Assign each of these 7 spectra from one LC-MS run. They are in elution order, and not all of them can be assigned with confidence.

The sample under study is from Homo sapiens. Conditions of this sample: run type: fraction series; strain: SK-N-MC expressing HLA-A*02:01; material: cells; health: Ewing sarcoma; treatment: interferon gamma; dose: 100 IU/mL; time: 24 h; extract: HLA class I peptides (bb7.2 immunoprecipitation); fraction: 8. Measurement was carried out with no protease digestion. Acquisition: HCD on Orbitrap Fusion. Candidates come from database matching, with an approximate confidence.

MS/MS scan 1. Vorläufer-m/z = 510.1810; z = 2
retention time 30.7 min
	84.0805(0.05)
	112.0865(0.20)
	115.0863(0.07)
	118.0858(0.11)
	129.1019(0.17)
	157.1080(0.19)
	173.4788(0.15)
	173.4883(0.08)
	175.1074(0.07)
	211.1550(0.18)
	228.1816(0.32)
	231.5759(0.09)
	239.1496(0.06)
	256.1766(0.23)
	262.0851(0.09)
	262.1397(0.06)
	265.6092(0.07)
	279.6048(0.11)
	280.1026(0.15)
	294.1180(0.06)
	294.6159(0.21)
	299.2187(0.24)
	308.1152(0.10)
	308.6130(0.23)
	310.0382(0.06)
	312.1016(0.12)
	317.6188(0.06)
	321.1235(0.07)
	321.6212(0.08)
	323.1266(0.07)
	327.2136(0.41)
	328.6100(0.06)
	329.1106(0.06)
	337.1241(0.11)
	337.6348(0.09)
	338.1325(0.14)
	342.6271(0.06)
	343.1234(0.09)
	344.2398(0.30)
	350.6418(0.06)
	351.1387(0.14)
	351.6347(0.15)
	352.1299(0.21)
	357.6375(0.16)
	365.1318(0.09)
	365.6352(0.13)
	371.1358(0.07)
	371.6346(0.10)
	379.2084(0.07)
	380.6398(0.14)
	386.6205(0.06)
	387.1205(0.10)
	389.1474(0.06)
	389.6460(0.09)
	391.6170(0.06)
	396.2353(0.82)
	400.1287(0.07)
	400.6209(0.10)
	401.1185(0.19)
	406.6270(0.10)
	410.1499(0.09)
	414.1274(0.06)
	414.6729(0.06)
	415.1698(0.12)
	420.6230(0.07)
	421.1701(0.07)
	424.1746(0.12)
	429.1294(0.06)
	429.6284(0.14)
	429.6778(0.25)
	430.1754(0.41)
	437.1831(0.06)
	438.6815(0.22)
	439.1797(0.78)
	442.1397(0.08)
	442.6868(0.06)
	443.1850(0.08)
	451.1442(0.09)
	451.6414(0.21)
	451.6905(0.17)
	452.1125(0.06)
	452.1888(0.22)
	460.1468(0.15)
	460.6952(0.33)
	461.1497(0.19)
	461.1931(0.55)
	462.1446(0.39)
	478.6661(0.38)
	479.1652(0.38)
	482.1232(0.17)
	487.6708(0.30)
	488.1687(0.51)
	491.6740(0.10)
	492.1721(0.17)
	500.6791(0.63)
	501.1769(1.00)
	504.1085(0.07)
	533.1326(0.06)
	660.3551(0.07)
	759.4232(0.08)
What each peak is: no ion series assigned
Assignment: unknown
Observed mass: 1018.347 Da

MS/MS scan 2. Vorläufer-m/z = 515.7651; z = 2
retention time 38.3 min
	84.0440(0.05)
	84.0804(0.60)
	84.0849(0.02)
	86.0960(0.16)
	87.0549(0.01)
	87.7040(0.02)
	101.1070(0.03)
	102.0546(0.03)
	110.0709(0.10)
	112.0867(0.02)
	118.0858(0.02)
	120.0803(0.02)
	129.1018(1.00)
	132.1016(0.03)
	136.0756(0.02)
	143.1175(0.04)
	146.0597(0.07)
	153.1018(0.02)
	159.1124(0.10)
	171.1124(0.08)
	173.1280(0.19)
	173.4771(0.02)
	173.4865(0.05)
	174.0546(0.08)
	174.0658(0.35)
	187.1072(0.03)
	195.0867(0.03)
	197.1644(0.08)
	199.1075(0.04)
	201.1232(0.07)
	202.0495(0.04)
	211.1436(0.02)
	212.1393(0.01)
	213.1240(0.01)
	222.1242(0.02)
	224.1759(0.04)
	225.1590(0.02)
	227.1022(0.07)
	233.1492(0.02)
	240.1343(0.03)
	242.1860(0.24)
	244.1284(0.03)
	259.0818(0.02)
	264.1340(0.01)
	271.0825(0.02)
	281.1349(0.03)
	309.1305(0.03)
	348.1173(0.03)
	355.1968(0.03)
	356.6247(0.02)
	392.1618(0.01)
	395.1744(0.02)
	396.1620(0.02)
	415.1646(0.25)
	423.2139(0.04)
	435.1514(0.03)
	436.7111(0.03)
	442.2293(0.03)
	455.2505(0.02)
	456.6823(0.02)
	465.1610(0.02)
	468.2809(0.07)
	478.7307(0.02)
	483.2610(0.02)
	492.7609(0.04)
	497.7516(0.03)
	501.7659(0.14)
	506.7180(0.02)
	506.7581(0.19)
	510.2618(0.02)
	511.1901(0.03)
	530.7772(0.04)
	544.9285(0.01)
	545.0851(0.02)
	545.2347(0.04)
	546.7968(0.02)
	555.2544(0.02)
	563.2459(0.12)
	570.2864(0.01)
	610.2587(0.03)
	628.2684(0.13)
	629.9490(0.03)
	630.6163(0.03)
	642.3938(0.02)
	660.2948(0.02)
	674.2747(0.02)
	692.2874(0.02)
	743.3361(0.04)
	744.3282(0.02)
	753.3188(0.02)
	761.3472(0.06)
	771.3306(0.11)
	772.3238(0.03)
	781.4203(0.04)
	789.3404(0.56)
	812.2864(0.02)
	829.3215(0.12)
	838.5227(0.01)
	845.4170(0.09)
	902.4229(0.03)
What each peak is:
118.0858: y1 +V
563.2459: y5
660.2948: y6 +P
789.3404: y7 +E
902.4229: y8 +I
242.1860: b2 +KI
468.2809: b4 +EP
545.2347: y5-H2O
771.3306: y7-H2O
224.1759: b2-H2O
225.1590: b2-NH3
101.1070: a1
506.7581: parent-H2O^2+
84.0440: immonium E-H2O
84.0804: immonium K-NH3
86.0960: immonium L/I
102.0546: immonium E
Assignment: KIEPSGWDV
How sure: medium
Observed mass: 1029.516 Da

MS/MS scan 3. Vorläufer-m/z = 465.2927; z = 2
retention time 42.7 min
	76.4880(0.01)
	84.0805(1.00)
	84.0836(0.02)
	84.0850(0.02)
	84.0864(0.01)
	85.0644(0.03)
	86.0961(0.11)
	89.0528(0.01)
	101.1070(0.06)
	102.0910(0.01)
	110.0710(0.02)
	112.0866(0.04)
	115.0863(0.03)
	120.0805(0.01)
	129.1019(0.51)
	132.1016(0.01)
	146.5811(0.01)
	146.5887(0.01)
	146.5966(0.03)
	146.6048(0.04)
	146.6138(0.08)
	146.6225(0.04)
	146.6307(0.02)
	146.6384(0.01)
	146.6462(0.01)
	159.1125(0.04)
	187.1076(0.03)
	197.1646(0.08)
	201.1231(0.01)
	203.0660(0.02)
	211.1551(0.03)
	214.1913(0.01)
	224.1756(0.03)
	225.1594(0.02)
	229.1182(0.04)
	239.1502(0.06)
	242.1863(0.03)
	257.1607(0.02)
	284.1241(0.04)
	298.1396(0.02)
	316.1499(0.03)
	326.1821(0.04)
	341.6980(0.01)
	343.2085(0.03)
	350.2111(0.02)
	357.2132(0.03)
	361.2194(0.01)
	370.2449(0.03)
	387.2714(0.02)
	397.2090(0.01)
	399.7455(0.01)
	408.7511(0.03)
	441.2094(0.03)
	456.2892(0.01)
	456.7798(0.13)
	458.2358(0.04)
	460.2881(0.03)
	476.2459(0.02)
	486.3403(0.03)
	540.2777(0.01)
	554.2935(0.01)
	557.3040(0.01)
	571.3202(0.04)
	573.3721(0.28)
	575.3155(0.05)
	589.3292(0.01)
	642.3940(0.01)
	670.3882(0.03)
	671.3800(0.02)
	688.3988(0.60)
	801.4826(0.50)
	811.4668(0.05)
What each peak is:
132.1016: y1 +L
387.2714: y3 +RV
486.3403: y4 +V
573.3721: y5 +S
688.3988: y6 +D
801.4826: y7 +L
242.1863: b2 +KL
357.2132: b3 +D
350.2111: b6^2+ +SVR
399.7455: b7^2+ +V
370.2449: y3-NH3
670.3882: y6-H2O
224.1756: b2-H2O
225.1594: b2-NH3
341.6980: b6-NH3^2+
101.1070: a1
214.1913: a2
456.2892: parent-H2O^2+
456.7798: parent-NH3^2+
159.1125: int SV-CO
187.1076: int SV
201.1231: int LD-CO
203.0660: int DS
229.1182: int LD
298.1396: int LDS-H2O
316.1499: int LDS
343.2085: int SVR
458.2358: int DSVR
84.0805: immonium K-NH3
86.0961: immonium L/I
112.0866: immonium R-NH3
Assignment: KLDSVRVL
How sure: high
Bond coverage: 7 of 7
From protein: Myc proto-oncogene protein (MYC, P01106)
Observed mass: 928.571 Da

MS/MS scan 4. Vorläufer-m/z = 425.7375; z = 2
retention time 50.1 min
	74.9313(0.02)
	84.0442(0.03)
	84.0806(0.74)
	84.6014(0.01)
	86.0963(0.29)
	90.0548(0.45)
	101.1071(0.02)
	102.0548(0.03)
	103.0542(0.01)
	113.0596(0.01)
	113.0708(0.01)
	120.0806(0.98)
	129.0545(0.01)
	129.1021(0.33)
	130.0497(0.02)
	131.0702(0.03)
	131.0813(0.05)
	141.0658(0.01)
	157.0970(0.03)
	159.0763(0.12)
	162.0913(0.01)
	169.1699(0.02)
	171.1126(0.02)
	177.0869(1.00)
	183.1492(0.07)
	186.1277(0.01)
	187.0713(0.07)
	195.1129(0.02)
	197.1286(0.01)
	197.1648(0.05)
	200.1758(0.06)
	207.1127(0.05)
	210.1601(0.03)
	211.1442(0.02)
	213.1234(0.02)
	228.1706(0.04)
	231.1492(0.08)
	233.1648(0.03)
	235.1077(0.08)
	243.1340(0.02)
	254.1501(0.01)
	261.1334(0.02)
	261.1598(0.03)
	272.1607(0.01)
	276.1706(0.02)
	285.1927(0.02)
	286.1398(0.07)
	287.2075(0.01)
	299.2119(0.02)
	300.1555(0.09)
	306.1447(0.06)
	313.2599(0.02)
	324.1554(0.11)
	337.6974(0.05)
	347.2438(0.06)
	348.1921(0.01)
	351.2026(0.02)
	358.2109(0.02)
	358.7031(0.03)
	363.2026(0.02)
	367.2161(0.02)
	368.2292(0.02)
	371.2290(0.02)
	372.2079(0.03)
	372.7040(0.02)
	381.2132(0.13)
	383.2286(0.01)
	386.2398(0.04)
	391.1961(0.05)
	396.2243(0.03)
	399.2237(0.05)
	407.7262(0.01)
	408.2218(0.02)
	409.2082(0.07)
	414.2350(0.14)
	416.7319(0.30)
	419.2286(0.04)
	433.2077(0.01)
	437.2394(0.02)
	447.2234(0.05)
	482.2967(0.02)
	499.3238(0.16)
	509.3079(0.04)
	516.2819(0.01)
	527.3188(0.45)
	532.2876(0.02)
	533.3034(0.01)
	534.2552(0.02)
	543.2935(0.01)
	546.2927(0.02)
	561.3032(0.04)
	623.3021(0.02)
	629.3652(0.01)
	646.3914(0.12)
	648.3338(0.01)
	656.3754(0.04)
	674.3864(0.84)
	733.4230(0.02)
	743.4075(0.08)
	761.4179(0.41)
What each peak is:
90.0548: y1 +A
177.0869: y2 +S
324.1554: y3 +F
437.2394: y4 +I
623.3021: y6 +GE
228.1706: b2 +KV
285.1927: b3 +G
414.2350: b4 +E
527.3188: b5 +I
674.3864: b6 +F
337.6974: b6^2+
761.4179: b7 +S
381.2132: b7^2+
159.0763: y2-H2O
306.1447: y3-H2O
419.2286: y4-H2O
210.1601: b2-H2O
211.1442: b2-NH3
396.2243: b4-H2O
509.3079: b5-H2O
656.3754: b6-H2O
743.4075: b7-H2O
372.2079: b7-H2O^2+
372.7040: b7-NH3^2+
101.1071: a1
200.1758: a2
386.2398: a4
499.3238: a5
646.3914: a6
733.4230: a7
416.7319: parent-H2O^2+
129.1021: int VG-CO
157.0970: int VG
187.0713: int GE
207.1127: int FS-CO
233.1648: int IF-CO
235.1077: int FS
243.1340: int EI
261.1598: int IF
286.1398: int VGE
300.1555: int GEI
348.1921: int IFS
399.2237: int VGEI
447.2234: int GEIF
84.0442: immonium E-H2O
84.0806: immonium K-NH3
86.0963: immonium L/I
102.0548: immonium E
120.0806: immonium F
Assignment: KVGEIFSA
How sure: fairly high
Bond coverage: 6 of 7
From protein: BPTF-associated chromatin complex component 1 (BACC1, Q8IXM2)
Observed mass: 849.460 Da

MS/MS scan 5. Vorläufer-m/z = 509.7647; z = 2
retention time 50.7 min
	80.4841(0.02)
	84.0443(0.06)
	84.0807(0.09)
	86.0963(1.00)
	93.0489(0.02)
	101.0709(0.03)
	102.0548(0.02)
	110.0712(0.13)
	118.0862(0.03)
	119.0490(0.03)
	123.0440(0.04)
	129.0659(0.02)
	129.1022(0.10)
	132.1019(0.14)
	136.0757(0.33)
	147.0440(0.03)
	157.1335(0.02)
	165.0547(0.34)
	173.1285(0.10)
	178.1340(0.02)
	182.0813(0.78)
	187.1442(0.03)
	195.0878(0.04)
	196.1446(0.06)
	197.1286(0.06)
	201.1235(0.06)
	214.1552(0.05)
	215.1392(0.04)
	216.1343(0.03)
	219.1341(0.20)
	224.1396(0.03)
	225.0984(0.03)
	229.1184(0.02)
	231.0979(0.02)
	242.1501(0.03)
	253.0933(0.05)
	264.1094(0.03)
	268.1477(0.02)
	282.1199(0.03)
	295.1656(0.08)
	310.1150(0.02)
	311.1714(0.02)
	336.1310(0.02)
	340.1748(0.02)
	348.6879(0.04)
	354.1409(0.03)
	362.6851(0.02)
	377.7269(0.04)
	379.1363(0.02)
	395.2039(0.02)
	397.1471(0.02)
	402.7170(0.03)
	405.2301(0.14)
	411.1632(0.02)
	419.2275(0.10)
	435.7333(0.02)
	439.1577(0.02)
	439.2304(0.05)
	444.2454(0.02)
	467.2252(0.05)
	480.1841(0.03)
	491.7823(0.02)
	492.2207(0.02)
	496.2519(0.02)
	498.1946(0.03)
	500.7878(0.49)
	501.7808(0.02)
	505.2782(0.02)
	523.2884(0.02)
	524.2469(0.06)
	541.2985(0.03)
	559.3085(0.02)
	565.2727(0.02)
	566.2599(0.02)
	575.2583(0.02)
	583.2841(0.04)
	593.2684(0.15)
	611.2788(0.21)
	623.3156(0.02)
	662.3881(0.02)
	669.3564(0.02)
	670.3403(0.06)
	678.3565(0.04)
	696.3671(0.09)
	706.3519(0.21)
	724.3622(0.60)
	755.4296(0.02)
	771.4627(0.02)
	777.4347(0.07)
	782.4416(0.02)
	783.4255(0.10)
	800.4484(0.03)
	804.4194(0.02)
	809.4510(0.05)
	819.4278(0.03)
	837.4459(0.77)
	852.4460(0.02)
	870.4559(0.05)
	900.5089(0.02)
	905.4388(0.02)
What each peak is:
182.0813: y1 +Y
295.1656: y2 +I
905.4388: y8
215.1392: b2 +IT
467.2252: b4 +DH
524.2469: b5 +G
611.2788: b6 +S
724.3622: b7 +L
362.6851: b7^2+
837.4459: b8 +I
419.2275: b8^2+
197.1286: b2-H2O
593.2684: b6-H2O
706.3519: b7-H2O
187.1442: a2
439.2304: a4
496.2519: a5
583.2841: a6
696.3671: a7
809.4510: a8
173.1285: int SL-CO
195.0878: int HG
201.1235: int SL
225.0984: int DH-CO
253.0933: int DH
264.1094: int HGS-H2O
282.1199: int HGS
310.1150: int DHG
336.1310: int TDH-H2O
354.1409: int TDH
395.2039: int HGSL
397.1471: int DHGS
411.1632: int TDHG
86.0963: immonium L/I
110.0712: immonium H
136.0757: immonium Y
Assignment: ITDHGSLIY
How sure: fairly high
Bond coverage: 7 of 8
From protein: E3 ubiquitin-protein ligase TRIM21 (TRIM21, P19474)
Observed mass: 1017.515 Da

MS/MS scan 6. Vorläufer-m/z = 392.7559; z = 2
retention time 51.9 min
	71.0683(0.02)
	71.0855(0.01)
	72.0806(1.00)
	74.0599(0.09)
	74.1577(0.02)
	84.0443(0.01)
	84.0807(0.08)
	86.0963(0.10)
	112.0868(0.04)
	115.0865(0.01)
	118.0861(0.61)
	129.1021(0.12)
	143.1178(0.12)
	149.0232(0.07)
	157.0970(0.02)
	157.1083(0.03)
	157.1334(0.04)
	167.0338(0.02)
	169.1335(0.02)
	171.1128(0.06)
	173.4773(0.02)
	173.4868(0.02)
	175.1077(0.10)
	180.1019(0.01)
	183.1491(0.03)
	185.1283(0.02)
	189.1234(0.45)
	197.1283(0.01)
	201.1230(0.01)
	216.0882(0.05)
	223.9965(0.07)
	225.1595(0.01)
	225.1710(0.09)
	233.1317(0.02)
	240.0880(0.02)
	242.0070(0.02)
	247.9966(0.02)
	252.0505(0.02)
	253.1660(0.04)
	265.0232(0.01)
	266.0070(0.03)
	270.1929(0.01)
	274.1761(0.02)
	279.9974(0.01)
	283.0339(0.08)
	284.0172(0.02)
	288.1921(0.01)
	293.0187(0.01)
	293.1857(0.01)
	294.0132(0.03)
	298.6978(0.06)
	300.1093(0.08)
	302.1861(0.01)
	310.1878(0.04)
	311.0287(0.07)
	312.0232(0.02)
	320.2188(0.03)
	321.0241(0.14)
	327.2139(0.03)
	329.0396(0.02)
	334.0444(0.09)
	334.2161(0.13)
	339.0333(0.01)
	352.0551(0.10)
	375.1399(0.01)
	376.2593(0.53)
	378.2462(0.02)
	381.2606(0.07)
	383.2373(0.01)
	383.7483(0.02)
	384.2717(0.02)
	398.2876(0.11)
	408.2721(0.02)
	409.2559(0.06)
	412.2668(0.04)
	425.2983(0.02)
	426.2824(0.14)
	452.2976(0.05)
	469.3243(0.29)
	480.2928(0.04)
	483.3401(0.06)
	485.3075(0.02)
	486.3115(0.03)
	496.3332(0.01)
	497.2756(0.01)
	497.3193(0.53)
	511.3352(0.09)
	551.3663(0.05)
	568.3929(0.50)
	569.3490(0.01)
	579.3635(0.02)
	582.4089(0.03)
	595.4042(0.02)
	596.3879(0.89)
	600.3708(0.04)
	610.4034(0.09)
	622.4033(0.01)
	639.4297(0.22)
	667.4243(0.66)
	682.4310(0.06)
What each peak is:
118.0861: y1 +V
189.1234: y2 +A
288.1921: y3 +V
270.1929: b2 +RL
327.2139: b3 +G
426.2824: b4 +V
497.3193: b5 +A
596.3879: b6 +V
298.6978: b6^2+
667.4243: b7 +A
334.2161: b7^2+
171.1128: y2-H2O
253.1660: b2-NH3
310.1878: b3-NH3
408.2721: b4-H2O
409.2559: b4-NH3
480.2928: b5-NH3
579.3635: b6-NH3
398.2876: a4
469.3243: a5
568.3929: a6
639.4297: a7
383.7483: parent-H2O^2+
129.1021: int GV-CO
157.0970: int GV
72.0806: immonium V
86.0963: immonium L/I
112.0868: immonium R-NH3
Assignment: RLGVAVAV
How sure: fairly high
Bond coverage: 6 of 7
From protein: Kelch-like protein 20 (KLHL20, Q9Y2M5)
Observed mass: 783.497 Da

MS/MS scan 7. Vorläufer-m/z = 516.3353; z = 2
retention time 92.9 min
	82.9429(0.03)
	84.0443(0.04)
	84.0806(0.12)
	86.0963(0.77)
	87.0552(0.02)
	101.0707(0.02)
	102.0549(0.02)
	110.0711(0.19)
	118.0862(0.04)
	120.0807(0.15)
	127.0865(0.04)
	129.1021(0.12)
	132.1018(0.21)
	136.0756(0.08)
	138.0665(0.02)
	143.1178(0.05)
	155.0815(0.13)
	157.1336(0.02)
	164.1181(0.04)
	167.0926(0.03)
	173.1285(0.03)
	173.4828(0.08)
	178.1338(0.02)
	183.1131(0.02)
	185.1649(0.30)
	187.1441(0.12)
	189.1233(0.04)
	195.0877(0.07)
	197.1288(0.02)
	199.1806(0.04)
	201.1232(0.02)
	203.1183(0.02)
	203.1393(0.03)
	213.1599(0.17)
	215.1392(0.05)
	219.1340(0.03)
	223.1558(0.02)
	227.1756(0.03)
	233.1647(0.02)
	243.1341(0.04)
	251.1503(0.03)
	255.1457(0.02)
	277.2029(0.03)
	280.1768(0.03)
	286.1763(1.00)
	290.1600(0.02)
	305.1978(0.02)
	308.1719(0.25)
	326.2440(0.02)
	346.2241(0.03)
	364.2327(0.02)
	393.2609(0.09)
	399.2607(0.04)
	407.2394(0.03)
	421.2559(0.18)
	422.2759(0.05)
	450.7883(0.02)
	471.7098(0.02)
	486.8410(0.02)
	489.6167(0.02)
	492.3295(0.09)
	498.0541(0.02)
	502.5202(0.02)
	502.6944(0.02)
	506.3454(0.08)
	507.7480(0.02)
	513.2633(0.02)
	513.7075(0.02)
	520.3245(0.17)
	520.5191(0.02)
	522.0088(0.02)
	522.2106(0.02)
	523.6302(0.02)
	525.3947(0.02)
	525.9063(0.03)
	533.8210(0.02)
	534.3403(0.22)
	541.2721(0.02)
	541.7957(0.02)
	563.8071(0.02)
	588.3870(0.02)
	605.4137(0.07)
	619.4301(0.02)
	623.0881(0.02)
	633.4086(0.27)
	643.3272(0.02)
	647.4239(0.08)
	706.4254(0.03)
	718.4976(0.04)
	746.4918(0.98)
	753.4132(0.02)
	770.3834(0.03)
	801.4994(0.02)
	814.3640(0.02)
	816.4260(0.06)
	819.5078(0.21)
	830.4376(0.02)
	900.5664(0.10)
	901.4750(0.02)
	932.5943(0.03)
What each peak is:
132.1018: y1 +L
189.1233: y2 +G
286.1763: y3 +P
399.2607: y4 +L
706.4254: y7 +GHI
819.5078: y8 +L
932.5943: y9 +L
213.1599: b2 +VL
326.2440: b3 +L
520.3245: b5 +GH
633.4086: b6 +I
746.4918: b7 +L
422.2759: b8^2+ +P
900.5664: b9 +G
450.7883: b9^2+
185.1649: a2
492.3295: a5
605.4137: a6
718.4976: a7
127.0865: int PG-CO
155.0815: int PG
167.0926: int GH-CO
195.0877: int GH
199.1806: int LL-CO
223.1558: int HI-CO
227.1756: int LL
251.1503: int HI
308.1719: int LGH
364.2327: int HIL
421.2559: int LLGH
86.0963: immonium L/I
110.0711: immonium H
Assignment: VLLGHILPGL
How sure: high
Bond coverage: 8 of 9
From protein: Mediator of RNA polymerase II transcription subunit 24 (MED24, O75448)
Observed mass: 1030.656 Da